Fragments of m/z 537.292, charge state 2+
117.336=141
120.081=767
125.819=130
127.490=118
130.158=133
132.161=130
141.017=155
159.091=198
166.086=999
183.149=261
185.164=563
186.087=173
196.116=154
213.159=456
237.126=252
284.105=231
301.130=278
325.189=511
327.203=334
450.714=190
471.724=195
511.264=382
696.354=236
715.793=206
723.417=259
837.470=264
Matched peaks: 120.081 F immonium, 159.091 W immonium, 166.086 y1, 185.164 a2, 186.087 int. NA, 213.159 b2, 237.126 y2, 301.130 int. WN, 325.189 int. INP, 327.203 b3, 511.264 int. NPIW, 723.417 b6, 837.470 b7
Top hit: VINPIWNAF
ID confidence: 99%
Modified residues: none; Molecular formula: C53H76N12O12; Monoisotopic mass: 1072.5706 Da; Taxon: Ferrimicrobium acidiphilum; Peptide ends: one end was not made by the enzyme; Residues whose order the peaks leave open: V1-I2, P4-W6

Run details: The sample analysed here came from Ferrimicrobium acidiphilum DSM 19497. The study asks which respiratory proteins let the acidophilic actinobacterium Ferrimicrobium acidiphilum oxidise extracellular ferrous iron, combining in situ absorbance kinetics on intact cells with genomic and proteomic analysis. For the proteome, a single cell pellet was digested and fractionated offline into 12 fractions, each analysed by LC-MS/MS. Experimental condition: strain: DSM 19497; material: cells. Digest: trypsin. The spectra come from Orbitrap Fusion, and fragmentation was by HCD.